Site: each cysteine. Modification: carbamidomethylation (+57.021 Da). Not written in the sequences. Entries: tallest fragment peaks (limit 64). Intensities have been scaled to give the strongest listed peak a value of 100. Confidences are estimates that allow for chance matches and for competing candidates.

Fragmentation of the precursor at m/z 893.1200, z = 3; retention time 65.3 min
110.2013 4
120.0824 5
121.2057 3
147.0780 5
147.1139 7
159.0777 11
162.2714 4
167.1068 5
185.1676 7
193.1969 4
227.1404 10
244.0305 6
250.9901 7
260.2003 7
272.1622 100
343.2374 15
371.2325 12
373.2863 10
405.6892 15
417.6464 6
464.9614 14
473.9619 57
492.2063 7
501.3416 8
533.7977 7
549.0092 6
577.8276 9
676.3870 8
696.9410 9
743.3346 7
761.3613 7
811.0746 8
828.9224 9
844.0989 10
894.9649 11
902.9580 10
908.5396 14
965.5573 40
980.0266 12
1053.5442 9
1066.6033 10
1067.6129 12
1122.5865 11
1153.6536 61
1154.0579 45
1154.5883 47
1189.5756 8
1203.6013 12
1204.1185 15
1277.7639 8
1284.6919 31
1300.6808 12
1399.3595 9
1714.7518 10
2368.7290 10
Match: TGLVSDMGIFDQIM[+15.9949]STGGGGHVQLLK - highly likely, 90%; else TGLVSDM[+15.9949]GIFDQIMSTGGGGHVQLLK - less likely, 10%
Modified residues: oxidation on M14
Backbone bonds with an ion: 14 of 25
Protein match: Polyunsaturated fatty acid lipoxygenase ALOX15 (ALOX15, P16050)
Location: 405-430
Protein's organism: Homo sapiens
Annotation, assuming the first: 120.08 = immonium F; 147.11 = y1; 159.08 = b2; 260.20 = y2; 272.16 = b3; 343.24 = a4; 371.23 = b4; 373.29 = y3; 501.34 = y4; 533.80 = y11 2+; 743.33 = b8-H2O; 761.36 = b8; 828.92 = y16 2+; 908.54 = y9; 965.56 = y10; 1066.60 = y11; 1067.61 = y11 isotope; 1153.65 = y12; 1154.06 = y22 2+; 1203.60 = y23 2+; 1300.68 = y13

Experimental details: Organism(s): Homo sapiens. Proteins were proteolysed with trypsin. Fragmentation: HCD.